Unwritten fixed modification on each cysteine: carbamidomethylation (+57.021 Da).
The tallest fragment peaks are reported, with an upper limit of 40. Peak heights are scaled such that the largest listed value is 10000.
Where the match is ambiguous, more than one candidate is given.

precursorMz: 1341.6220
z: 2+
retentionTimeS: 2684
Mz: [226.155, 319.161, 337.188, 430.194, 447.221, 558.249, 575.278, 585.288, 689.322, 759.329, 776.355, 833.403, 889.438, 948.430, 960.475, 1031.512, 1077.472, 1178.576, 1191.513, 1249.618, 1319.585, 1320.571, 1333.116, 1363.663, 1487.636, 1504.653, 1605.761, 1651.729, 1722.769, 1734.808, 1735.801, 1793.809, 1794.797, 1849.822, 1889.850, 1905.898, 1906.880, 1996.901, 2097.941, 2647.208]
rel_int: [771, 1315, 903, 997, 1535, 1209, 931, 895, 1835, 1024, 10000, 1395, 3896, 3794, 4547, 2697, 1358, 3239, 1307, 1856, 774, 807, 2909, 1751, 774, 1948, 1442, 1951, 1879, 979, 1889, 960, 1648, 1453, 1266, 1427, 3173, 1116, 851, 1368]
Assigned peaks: 226.155 is b2, 319.161 is y3, 337.188 is b3-H2O, 430.194 is y4-NH3, 447.221 is y4, 558.249 is y5-NH3, 575.278 is y5, 585.288 is b5, 689.322 is y6, 759.329 is y7-NH3, 776.355 is y7, 833.403 is b7, 889.438 is y8, 948.430 is b8, 960.475 is y9, 1031.512 is y10, 1077.472 is b9, 1178.576 is y11, 1191.513 is b10, 1249.618 is y12, 1319.585 is b11, 1333.116 is precursor-NH3²⁺, 1363.663 is y13, 1487.636 is b13-NH3, 1504.653 is b13, 1605.761 is y15, 1651.729 is b14, 1722.769 is b15, 1734.808 is y16, 1735.801 is y16 M+1, 1793.809 is b16, 1794.797 is b16 M+1, 1849.822 is y17, 1889.850 is b17-NH3, 1906.880 is b17, 1996.901 is y18, 2097.941 is y19
Possible peptides:
- KPEETTFDENQNAFAAISNQQGDK [secure]
Mods: none | Precursor error: +3.3 ppm | Matched intensity: 95% | Bond coverage: 18 of 23 | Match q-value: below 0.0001 | Protein match: Fucose-specific lectin (SMACR_08704, A0A8S8ZP26) | Position in protein: 104-127 | Protein's organism: Sordaria macrospora | Observed mass: 2681.229 Da | Order not fixed by the main ion series: K1-P2, E3-T5, G22-K24

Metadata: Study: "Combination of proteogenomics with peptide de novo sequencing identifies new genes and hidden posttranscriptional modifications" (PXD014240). The biological material was derived from Sordaria macrospora. Sample conditions: strain: R19027 (wild type); genotype: wild type; genome: PRJNA391581; material: mycelium; time: 7 days; medium: BMM liquid medium; method: trypsin digestion, pH 8. Enzymatic digestion was performed using trypsin.